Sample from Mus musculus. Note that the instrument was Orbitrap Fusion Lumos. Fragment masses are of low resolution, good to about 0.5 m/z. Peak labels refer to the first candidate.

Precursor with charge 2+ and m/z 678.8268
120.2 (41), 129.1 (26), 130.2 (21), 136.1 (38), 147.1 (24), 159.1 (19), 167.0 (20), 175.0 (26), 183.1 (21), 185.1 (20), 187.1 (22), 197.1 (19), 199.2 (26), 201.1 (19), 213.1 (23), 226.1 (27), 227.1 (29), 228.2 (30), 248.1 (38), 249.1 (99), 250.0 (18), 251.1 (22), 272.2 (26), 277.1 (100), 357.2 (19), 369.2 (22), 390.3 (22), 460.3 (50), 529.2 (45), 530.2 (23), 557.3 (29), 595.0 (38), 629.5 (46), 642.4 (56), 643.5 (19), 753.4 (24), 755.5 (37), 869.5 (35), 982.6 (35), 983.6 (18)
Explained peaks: y1 +K (147.1) | y2 +T (248.1) | y4 +PD (460.3) | b2 +FE (277.1) | b3 +I (390.3) | y1-H2O (129.1) | y5-H3PO4 (529.2) | y6-H3PO4 (642.4) | y7-H3PO4 (755.5) | y8-H3PO4 (869.5) | y9-H3PO4 (982.6) | a2 (249.1) | parent-H3PO4^2 (629.5) | y6-H3PO4 iso1 (643.5) | y9-H3PO4 iso1 (983.6)
Shortlist: {"FEINLIS(ph)PDTK": 0.99}
Modifications: phosphorylation on S7
Formula: C58H94N13O22P
Source protein: TBC1 domain family member 4 (Tbc1d4, Q8BYJ6)
Species: Mus musculus
Neutral mass: 1355.639 Da
Stretches of unproven order: F1-E2, N4-S7, P8-D9